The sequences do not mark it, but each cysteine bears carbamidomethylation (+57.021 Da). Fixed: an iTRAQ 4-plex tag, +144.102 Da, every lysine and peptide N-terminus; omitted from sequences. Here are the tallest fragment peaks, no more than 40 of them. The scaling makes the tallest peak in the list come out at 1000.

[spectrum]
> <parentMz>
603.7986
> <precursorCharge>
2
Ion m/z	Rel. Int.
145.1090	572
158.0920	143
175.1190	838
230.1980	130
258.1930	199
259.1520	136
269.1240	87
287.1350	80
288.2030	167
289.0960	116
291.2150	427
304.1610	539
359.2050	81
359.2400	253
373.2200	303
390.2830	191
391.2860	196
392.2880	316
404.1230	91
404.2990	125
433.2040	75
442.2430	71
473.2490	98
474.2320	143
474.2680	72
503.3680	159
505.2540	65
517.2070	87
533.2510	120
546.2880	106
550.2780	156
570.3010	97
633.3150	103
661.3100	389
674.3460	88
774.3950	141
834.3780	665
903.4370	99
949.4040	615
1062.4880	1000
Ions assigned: y1 175.1190 | y2 304.1610 | y3 433.2040 | y4 546.2880 | y5 674.3460 | y6 834.3780 | y7 949.4040 | b1 258.1930 | b2 373.2200 | b3 533.2510 | b4 661.3100 | b5 774.3950 | b6 903.4370 | y1-NH3 158.0920 | y2-NH3 287.1350 | a1 230.1980 | a3 505.2540 | a4 633.3150 | CQ internal 289.0960 | DCQ internal 404.1230 | DCQL internal 517.2070 | cleaved tag 145.1090
Candidate: LDCQLEER
How sure: 0.99
Modified residues: only the fixed ones
Calculated monoisotopic mass: 1205.5832 Da
Precursor error: -0.5 ppm
Share of listed intensity explained: 60%
Bond coverage: 7 of 7
Taxon: Mus musculus
Order not shown by the fragments: none

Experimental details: Sample source (organism): Mus musculus. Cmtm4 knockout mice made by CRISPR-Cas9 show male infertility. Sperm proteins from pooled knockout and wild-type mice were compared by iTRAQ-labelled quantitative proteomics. Protease for the digest: trypsin. MS/MS acquired on Q Exactive.